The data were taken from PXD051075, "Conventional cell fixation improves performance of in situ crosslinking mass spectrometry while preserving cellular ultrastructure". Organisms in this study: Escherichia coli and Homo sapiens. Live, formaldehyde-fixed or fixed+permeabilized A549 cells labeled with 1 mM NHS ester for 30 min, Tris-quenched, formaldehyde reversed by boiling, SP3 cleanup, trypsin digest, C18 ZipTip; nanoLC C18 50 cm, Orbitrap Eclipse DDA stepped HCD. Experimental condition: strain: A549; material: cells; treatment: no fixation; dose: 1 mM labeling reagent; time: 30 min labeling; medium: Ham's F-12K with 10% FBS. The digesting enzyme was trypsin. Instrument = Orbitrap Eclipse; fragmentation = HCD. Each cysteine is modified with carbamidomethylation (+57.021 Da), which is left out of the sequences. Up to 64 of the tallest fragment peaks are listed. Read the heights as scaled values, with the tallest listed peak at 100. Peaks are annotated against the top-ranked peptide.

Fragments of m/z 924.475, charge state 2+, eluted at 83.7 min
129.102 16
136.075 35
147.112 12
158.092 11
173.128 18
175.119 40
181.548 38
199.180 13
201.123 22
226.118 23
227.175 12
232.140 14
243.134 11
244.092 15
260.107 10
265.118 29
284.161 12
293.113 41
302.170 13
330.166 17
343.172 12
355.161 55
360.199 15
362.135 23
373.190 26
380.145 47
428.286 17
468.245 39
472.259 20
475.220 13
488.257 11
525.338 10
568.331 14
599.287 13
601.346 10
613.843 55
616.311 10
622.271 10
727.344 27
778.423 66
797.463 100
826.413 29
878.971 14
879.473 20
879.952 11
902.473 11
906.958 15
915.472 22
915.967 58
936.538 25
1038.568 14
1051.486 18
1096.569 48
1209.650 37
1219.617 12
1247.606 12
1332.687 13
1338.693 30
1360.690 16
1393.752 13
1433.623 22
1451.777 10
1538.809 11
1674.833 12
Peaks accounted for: 136.075 (imm(Y)), 158.092 (y1-NH3), 173.128 (internal-SL-CO), 175.119 (y1), 201.123 (internal-SL), 232.140 (y2), 243.134 (internal-LE), 265.118 (a2), 293.113 (b2), 330.166 (internal-ESL), 343.172 (y3-NH3), 360.199 (y3), 362.135 (b3-H2O), 380.145 (b3), 475.220 (b4-H2O), 488.257 (y4), 601.346 (y5), 613.843 (y10^2), 622.271 (b5), 778.423 (y13^2), 797.463 (y7), 915.472 (parent-H2O^2), 915.967 (parent-NH3^2), 936.538 (y8-NH3), 1051.486 (b8), 1096.569 (y9-NH3), 1209.650 (y10-NH3), 1219.617 (a10), 1247.606 (b10), 1338.693 (y11-NH3), 1360.690 (b11), 1451.777 (y12-NH3), 1538.809 (y13-NH3)
Best hit: YESLELCRPVLQQGR (99%)
Modifications: only the fixed ones | Elemental formula: C79H130N24O25S | Monoisotopic mass: 1846.9360 Da | Matched intensity: 61% | Bond coverage: 9 of 14 | Measured neutral mass: 1846.935 Da | Order taken from the database: Y1-E2, L4-E5, L6-R8, P9-V10